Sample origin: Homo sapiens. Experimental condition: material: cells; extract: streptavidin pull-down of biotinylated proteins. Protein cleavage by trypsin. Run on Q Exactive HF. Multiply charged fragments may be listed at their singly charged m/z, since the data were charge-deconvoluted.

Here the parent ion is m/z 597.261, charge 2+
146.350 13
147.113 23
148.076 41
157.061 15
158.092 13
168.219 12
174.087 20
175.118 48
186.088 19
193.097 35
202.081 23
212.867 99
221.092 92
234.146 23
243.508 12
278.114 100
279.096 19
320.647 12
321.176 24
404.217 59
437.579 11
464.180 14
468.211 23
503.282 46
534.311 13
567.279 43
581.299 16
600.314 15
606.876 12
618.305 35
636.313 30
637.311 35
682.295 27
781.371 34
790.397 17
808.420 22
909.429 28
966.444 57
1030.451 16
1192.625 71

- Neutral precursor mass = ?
  Subtract 1.00728 from the m/z and multiply the result by 2: 1192.507 Da.

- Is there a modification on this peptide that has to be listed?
  The answer is yes: oxidation on M8.

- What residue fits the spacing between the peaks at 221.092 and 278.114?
  The spacing comes out at 57.022. That corresponds to glycine (G), residue mass 57.021.

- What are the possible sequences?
  * YGGAYDVM[Oxidation]SSK, 0.99

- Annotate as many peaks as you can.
  y1 (147.113), int(GGA) (186.088), a2 (193.097), b2 (221.092), y2 (234.146), b3 (278.114), y3 (321.176), y4-CH4SO (404.217), y4 (468.211), y5-CH4SO (503.282), y5 (567.279), y6-CH4SO (618.305), y6 (682.295), y7-CH4SO (781.371), y9-CH4SO (909.429), y10 (1030.451)

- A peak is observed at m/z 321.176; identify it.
  m/z 321.176: y3, the last 3 residues (SSK), charge 1+.

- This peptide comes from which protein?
  Propionyl-CoA carboxylase beta chain, mitochondrial (PCCB, P05166), residues 435 to 445.

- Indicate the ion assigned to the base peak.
  At m/z 278.114 the ion is b3, which denotes the first 3 residues (YGG), charge 1+.